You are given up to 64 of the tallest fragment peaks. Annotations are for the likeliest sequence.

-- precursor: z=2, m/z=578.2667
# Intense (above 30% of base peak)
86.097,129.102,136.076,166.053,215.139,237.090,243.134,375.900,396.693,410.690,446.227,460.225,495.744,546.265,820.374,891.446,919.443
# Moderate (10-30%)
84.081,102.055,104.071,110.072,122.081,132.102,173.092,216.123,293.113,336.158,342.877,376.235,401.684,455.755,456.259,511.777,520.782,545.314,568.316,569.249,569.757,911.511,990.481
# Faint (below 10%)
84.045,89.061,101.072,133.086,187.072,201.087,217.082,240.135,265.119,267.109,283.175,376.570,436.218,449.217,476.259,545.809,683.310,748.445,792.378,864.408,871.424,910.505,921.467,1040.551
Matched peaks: 166.053 (y1 +M[+15.9949]); 237.090 (y2 +A); 336.158 (y3 +V); 293.113 (b2 +YE); 449.217 (b3 +R); 683.310 (b5 +FS); 820.374 (b6 +H); 410.690 (b6^2); 919.443 (b7 +V); 460.225 (b7^2); 990.481 (b8 +A); 495.744 (b8^2); 173.092 (y2-64); 401.684 (b6-18^2); 265.119 (a2); 792.378 (a6); 891.446 (a7); 546.265 (precursor-64^2); 569.757 (precursor-17^2); 84.045 (E-18 immonium); 102.055 (E immonium); 110.072 (H immonium); 136.076 (Y immonium)
What it could be: {"YERFSHVAM[+15.9949]": "99%"}
Calculated mass: 1154.5179 Da
Error: +0.8 ppm
From protein: CCR4-NOT transcription complex subunit 9 (CNOT9, Q92600)
Residues: 203-211
Species: Homo sapiens
Precursor neutral mass: 1154.519 Da
Order not shown by the fragments: Y1-E2, F4-S5

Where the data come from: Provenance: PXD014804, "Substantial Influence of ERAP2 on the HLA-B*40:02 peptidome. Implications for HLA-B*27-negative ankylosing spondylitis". The sample under study is from Homo sapiens. The study asks how the aminopeptidase ERAP2 shapes the peptide repertoire presented by HLA-B*40:02, an MHC class I allele linked to ankylosing spondylitis. HLA-B*40:02-bound peptides from wild-type and CRISPR ERAP2-knockout C1R-B*40:02 transfectant cells were compared by label-free quantitative LC-MS/MS, with three independent preparations per cell line. Experimental condition: strain: HMy2.C1R transfected with HLA-B*40:02; material: B lymphoblastoid cells; extract: HLA class I-bound peptides (W6/32 immunoaffinity, acid elution). The peptides were not produced by a protease digestion step. Instrument and fragmentation method: Q Exactive, HCD.